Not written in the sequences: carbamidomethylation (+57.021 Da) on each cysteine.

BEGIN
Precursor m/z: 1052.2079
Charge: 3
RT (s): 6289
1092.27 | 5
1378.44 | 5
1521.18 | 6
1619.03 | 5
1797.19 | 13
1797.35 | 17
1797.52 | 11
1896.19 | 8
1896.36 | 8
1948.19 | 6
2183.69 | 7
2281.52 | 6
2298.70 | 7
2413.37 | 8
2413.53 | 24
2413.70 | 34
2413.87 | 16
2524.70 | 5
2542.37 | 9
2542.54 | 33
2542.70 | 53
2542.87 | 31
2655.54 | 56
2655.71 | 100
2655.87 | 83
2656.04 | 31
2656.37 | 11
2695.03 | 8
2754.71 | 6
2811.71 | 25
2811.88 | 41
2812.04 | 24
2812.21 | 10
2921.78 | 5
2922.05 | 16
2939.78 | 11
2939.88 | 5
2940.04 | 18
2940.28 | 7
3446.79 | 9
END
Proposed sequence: TNQGVLEDDSSIVYLRPETAQGIFINFK
Assignment confidence: 0.90
Precursor mass error: +1.1 ppm
Bond coverage: 11 of 27
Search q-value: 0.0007
Ion assignments: 1521.18 [y13]; 1797.35 [y15]; 1896.19 [y16]; 1092.27 [y19^2+]; 2298.70 [y20]; 2413.70 [y21]; 2542.70 [y22]; 2655.71 [y23]; 2754.71 [y24]; 2811.88 [y25]; 2939.78 [y26]; 2281.52 [y20-17]; 2524.70 [y22-18]; 2921.78 [y26-18]

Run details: Species listed for the study: Mycoplasmoides genitalium G37 and Mycoplasma mycoides subsp. capri str. GM12. The sample: strain: JCVI-Syn3A; material: membrane-enriched cell fraction; genotype: synthetic minimal genome; medium: SP4 medium with 3 mg/mL maltose; time: stationary phase; extract: trypsin/Lys-C digest, C18 cleanup. The protease here was trypsin. Mass spectrometer: LTQ Orbitrap Velos Pro. Fragment m/z values are accurate only to about 0.5.